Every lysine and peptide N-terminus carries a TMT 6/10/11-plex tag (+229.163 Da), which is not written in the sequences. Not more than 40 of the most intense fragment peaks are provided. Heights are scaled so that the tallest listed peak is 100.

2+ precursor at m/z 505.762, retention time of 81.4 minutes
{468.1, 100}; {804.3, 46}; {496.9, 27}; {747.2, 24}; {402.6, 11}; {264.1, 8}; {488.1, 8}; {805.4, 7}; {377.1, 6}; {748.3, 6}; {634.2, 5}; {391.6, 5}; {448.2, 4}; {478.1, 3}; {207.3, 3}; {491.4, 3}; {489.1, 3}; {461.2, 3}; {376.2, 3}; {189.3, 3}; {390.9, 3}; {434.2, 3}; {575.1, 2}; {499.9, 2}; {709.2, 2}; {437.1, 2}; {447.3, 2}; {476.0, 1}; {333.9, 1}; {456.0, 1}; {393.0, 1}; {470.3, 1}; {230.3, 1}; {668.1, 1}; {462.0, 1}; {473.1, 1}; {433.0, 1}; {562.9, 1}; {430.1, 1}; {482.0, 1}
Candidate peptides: {"FGEAIGMG": "99%"}
Molecular formula: C42[13C]4H72N9[15N]O13S | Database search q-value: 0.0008 | Protein: General transcription factor II-I (GTF2I, P78347) | Protein's organism: Homo sapiens | Precursor neutral mass: 1009.509 Da | Cleavage: one end was not made by the enzyme | Stretches of unproven order: F1-G2, A4-I5, M7-G8
Labelled peaks: {"y3": 264.1, "b2": 434.2, "y5": 448.2, "prec-H2O++": 496.9, "b5": 747.2, "b5 isotope": 748.3, "b6": 804.3, "b6 isotope": 805.4}

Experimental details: The sample was prepared from Homo sapiens. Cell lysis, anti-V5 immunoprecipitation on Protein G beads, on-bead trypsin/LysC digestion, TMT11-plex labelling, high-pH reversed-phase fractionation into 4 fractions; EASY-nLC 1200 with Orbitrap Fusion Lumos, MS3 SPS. The proteins underwent trypsin digestion. Spectra from Orbitrap Fusion Lumos, fragmentation method CID. The fragment scans are low resolution (about ±0.5 m/z).